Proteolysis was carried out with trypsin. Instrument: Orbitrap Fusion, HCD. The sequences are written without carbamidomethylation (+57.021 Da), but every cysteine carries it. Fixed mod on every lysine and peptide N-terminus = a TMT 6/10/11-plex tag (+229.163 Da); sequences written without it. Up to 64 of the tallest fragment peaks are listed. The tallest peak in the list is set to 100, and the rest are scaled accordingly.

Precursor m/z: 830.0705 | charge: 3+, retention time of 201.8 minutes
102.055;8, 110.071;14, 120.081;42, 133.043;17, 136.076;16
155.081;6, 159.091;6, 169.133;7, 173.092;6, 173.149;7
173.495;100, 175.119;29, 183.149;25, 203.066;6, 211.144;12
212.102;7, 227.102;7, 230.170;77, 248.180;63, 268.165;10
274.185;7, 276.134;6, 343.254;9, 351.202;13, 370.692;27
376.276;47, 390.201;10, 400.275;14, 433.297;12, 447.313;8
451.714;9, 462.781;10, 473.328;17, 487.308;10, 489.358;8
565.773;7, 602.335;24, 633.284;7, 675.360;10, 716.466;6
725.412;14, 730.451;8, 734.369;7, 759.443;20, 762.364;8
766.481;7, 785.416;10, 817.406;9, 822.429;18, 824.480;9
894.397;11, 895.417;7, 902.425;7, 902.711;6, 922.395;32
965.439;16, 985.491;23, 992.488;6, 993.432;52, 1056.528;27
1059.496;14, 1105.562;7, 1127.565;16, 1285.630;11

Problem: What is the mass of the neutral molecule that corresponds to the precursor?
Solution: By the relation M = (m/z − 1.00728) × 3, M is 2487.190 Da.

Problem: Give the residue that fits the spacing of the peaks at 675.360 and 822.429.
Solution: Subtraction gives 147.069, which matches the residue mass of phenylalanine (F) (147.068).

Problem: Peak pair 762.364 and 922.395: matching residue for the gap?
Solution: The difference is 160.031, which corresponds to cysteine (C) with carbamidomethylation, residue mass 160.031.

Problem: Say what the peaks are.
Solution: 230.170 [intact tag], 993.432 [b7], 120.081 [imm F], 922.395 [b6], 175.119 [y1], 1056.528 [y8], 602.335 [b4], 985.491 [y7], 822.429 [y6], 133.043 [imm C(cam)], 965.439 [a7], 136.076 [imm Y], 1127.565 [y9], 400.275 [b2], 894.397 [a6], 1285.630 [y11], 487.308 [b3], 268.165 [internal PLG], 675.360 [y5], 762.364 [b5], 274.185 [y2], 734.369 [a5]

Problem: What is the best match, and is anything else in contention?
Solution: GISDCCAPLGTAAYFQCLVR
ID confidence: 0.99

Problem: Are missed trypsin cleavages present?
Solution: No missed sites.

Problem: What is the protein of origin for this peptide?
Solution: Ig-like domain-containing protein (A0A8D2BNP2), residues 5508 to 5527; number of other genes with the same peptide: 19.

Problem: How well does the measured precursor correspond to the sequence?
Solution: Calculated m/z: 830.0710; error: -0.6 ppm.

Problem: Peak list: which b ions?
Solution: b2, b3, b4, b5, b6 and b7.